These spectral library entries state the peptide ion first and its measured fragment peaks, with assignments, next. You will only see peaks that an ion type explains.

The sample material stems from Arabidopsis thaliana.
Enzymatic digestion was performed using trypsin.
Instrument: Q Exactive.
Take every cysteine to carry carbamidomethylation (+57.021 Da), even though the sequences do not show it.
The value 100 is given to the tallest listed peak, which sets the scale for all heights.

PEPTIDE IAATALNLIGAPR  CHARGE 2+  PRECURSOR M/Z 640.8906
-----
#1 400.227 / 48 [y4]
#2 513.315 / 45 [y5]
#3 740.437 / 100 [y7]
#4 853.531 / 56 [y8]
#5 924.564 / 80 [y9]
#6 1025.591 / 51 [y10]
#7 1096.649 / 64 [y11]
-----
P(correct): 0.99

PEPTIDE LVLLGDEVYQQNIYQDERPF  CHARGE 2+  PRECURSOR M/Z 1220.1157
-----
#1 415.185 / 3 [internal LGDE]
#2 439.329 / 3 [b4]
#3 548.281 / 19 [y4]
#4 663.308 / 7 [y5]
#5 740.424 / 4 [b7]
#6 791.369 / 5 [y6]
#7 839.488 / 7 [b8]
#8 954.432 / 28 [y7]
#9 1181.557 / 24 [y9]
#10 1309.615 / 26 [y10]
#11 1420.651 / 8 [y11-NH3]
#12 1437.678 / 40 [y11]
#13 1600.736 / 100 [y12]
#14 1699.801 / 29 [y13]
#15 2000.912 / 83 [y16]
-----
P(correct): 0.99